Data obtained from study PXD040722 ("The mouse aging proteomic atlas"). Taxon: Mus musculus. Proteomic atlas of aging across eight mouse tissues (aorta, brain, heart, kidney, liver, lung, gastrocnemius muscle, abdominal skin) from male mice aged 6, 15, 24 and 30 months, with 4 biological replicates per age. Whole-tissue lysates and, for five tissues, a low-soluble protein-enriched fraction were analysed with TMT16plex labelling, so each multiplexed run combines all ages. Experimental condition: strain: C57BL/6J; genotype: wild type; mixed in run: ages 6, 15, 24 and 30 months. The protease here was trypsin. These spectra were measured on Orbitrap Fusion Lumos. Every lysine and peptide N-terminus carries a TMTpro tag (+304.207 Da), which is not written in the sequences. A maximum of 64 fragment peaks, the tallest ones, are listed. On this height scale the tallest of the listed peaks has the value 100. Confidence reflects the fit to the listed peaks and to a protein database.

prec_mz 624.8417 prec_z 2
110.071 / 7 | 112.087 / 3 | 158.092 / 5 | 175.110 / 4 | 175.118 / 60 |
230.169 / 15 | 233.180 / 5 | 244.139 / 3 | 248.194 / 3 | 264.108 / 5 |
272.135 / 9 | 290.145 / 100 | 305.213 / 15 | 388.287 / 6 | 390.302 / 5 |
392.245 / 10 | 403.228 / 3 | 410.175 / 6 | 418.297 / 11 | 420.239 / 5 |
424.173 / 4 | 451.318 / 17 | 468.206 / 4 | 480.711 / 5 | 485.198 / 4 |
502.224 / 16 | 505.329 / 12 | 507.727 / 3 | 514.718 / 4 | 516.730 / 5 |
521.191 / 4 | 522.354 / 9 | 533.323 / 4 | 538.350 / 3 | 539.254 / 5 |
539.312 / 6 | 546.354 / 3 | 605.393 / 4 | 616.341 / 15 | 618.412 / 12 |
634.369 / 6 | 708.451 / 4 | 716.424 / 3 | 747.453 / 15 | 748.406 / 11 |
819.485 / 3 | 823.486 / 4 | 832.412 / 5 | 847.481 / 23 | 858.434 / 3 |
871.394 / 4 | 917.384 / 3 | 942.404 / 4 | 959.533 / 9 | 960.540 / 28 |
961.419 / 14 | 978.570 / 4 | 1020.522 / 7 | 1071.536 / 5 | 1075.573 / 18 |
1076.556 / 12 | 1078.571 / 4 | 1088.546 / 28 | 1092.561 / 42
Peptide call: SLLEPDDR
Confidence in the match: 98%
Error: +0.5 ppm
Explained intensity: 40%
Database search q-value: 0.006
Measured neutral mass: 1247.669 Da
Stretches of unproven order: P5-D6
Peak annotations: 112.087 -> immonium R-NH3, 158.092 -> y1-NH3+, 175.118 -> y1+, 272.135 -> y2-H2O+, 290.145 -> y2+, 305.213 -> cleaved tag, 392.245 -> b1+, 485.198 -> y4-NH3+, 502.224 -> y4+, 505.329 -> b2+, 618.412 -> b3+, 747.453 -> b4+, 959.533 -> b6+